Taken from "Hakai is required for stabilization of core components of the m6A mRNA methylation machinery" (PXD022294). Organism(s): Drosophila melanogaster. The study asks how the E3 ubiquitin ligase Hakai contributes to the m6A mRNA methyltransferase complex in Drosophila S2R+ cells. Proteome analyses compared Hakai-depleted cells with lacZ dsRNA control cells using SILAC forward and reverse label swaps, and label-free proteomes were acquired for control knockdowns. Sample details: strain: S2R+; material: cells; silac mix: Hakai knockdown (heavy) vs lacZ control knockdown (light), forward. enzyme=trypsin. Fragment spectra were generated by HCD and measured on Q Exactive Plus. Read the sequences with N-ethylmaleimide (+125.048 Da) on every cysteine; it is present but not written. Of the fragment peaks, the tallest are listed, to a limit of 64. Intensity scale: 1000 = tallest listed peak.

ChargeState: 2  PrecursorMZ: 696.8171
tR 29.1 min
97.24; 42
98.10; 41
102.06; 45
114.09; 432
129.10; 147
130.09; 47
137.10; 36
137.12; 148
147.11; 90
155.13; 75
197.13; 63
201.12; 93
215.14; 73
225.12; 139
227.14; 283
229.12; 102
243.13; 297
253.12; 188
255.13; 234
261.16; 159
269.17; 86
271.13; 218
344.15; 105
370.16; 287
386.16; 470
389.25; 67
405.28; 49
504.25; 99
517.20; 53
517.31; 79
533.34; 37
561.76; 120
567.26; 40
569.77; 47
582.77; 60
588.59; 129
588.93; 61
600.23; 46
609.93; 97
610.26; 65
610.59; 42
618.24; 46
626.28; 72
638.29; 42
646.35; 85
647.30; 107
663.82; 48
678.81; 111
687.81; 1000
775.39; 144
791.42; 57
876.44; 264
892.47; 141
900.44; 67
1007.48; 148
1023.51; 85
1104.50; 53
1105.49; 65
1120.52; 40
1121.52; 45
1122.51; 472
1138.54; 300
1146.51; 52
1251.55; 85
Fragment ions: imm E (102.06), a(1) (114.09), y(1)-H2O (129.10), y(1)-NH3 (130.09), y(1) (147.11), a(2) (243.13), b(2)-H2O (253.12), y(2) (261.16), b(2) (271.13), b(3) (386.16), y(3) (389.25), y(8)++ (504.25), b(4) (517.20), y(4) (517.31), y(9)++ (561.76), b(5)-H2O (600.23), b(5) (618.24), y(10)++ (626.28), y(5) (646.35), precursor-H2O++ (687.81), y(6) (775.39), y(7) (876.44), y(8) (1007.48), y(9)-H2O (1104.50), y(9)-NH3 (1105.49), y(9) (1122.51), y(10) (1251.55)
Putative IDs:
1. [Acetyl]-VEDMTEEQKNK - 0.75
Precursor neutral mass: 1391.620 Da